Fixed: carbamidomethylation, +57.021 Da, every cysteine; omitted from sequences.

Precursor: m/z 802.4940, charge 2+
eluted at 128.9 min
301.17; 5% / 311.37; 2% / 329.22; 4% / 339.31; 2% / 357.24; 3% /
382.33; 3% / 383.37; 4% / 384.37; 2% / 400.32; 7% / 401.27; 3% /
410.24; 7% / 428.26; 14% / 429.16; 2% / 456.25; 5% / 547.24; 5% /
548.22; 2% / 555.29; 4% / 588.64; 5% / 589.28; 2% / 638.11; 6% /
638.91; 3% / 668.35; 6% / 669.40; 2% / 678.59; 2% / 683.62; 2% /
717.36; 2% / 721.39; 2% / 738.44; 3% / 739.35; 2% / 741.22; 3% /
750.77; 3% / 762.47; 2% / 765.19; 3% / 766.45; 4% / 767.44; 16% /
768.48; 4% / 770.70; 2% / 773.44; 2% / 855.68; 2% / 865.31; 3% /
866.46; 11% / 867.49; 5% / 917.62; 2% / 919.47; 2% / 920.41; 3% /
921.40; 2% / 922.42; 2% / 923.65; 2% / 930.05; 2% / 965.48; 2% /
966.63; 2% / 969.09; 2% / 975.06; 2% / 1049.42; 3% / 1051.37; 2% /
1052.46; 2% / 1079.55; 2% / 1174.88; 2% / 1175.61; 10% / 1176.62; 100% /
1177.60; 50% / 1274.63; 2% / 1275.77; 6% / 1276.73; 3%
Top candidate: ASGLVPNVVVLVATVR(+10.01)
Est. probability: 99%
Next best: none close
Modified residues: a heavy SILAC label on R16
Theoretical neutral mass: 1602.9696 Da
Share of listed intensity explained: 72%
Observed mass: 1602.973 Da
Fragment assignments:
a4 301.17
b4 329.22
a5 400.32
b5-18 410.24
b5 428.26
b5 isotope 429.16
y4 456.25
y5 555.29
y6 668.35
y6 isotope 669.40
b8-17 721.39
b8 738.44
y7 767.44
y7 isotope 768.48
y8 866.46
y8 isotope 867.49
b10-17 919.47
y9 965.48
y9 isotope 966.63
b11 1049.42
y10 1079.55
y11 1176.62
y11 isotope 1177.60
y12 1275.77
y12 isotope 1276.73

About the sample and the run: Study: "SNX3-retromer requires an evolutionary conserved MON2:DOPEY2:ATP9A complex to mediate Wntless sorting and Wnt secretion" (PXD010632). Material from Homo sapiens was analysed. Experimental condition: strain: RPE-1; material: cell lysate; extract: GFP nanotrap immunoprecipitation; silac channels: GFP (light), GFP-SNX3 (medium), GFP-SNX12 (heavy). Proteolytic enzyme: trypsin. Instrument: LTQ Orbitrap Velos (fragmentation by CID). Low-resolution MS/MS; allow 0.5 m/z on fragment masses.